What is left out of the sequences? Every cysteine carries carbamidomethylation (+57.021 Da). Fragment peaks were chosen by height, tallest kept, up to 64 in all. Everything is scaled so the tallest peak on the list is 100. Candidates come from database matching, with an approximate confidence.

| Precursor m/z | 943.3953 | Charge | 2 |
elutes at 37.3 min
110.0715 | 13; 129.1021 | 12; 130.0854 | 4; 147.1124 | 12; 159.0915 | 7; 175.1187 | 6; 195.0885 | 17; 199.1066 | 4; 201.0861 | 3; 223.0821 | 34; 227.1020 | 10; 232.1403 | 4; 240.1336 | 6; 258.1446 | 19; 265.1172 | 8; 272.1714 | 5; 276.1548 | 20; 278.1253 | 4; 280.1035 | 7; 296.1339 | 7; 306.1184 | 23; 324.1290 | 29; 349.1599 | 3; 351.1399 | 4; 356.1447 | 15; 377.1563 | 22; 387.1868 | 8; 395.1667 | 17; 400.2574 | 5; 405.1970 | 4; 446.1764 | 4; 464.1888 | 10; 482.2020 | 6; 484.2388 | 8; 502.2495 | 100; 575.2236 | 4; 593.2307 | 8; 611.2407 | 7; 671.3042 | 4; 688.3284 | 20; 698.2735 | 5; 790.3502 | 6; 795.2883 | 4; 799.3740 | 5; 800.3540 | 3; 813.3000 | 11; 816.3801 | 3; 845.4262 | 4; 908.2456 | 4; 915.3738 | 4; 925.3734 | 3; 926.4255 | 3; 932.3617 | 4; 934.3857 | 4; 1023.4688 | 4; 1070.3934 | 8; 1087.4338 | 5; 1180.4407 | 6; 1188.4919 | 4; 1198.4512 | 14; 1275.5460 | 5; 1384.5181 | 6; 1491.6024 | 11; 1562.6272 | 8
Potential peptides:
1) (fo)-GHTASESDEQQWPEEK - 0.85
2) something unlisted - 0.15
PTMs: formylation on the N-terminus
Monoisotopic mass: 1884.7762 Da
Backbone bonds with an ion: 13 of 15
Source protein: Sister chromatid cohesion protein PDS5 homolog B (PDS5B, Q9NTI5)
Protein positions: 1253-1268
Order taken from the database: G1-H2, E9-Q10
Assigned peaks:
110.0715 | 13 imm. H; 129.1021 | 12 y(1)-H2O; 130.0854 | 4 y(1)-NH3; 147.1124 | 12 y(1); 159.0915 | 7 imm. W; 175.1187 | 6 unknown; 195.0885 | 17 a(2); 199.1066 | 4 int. PE-CO; 201.0861 | 3 unknown; 223.0821 | 34 b(2); 227.1020 | 10 int. PE; 232.1403 | 4 unknown; 240.1336 | 6 unknown; 258.1446 | 19 y(2)-H2O; 265.1172 | 8 unknown; 272.1714 | 5 unknown; 276.1548 | 20 y(2); 278.1253 | 4 unknown; 280.1035 | 7 unknown; 296.1339 | 7 a(3); 306.1184 | 23 b(3)-H2O; 324.1290 | 29 b(3); 349.1599 | 3 unknown; 351.1399 | 4 unknown; 356.1447 | 15 int. PEE; 377.1563 | 22 b(4)-H2O; 387.1868 | 8 y(3)-H2O; 395.1667 | 17 b(4); 400.2574 | 5 unknown; 405.1970 | 4 y(3); 446.1764 | 4 unknown; 464.1888 | 10 b(5)-H2O; 482.2020 | 6 b(5); 484.2388 | 8 y(4)-H2O; 502.2495 | 100 y(4); 575.2236 | 4 unknown; 593.2307 | 8 b(6)-H2O; 611.2407 | 7 b(6); 671.3042 | 4 y(5)-NH3; 688.3284 | 20 y(5); 698.2735 | 5 b(7); 790.3502 | 6 unknown; 795.2883 | 4 b(8)-H2O; 799.3740 | 5 unknown; 800.3540 | 3 unknown; 813.3000 | 11 b(8); 816.3801 | 3 y(6); 845.4262 | 4 unknown; 908.2456 | 4 unknown; 915.3738 | 4 unknown; 925.3734 | 3 unknown; 926.4255 | 3 unknown; 932.3617 | 4 unknown; 934.3857 | 4 p-H2O²⁺; 1023.4688 | 4 unknown; 1070.3934 | 8 b(10); 1087.4338 | 5 unknown; 1180.4407 | 6 b(11)-H2O; 1188.4919 | 4 unknown; 1198.4512 | 14 b(11); 1275.5460 | 5 y(10); 1384.5181 | 6 unknown; 1491.6024 | 11 unknown; 1562.6272 | 8 unknown

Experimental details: Sample organism: Homo sapiens. Sample details: strain: VCaP; material: prostate cancer cell line. Proteolysis was carried out with trypsin. Fragmentation: HCD; instrument: Q Exactive Plus.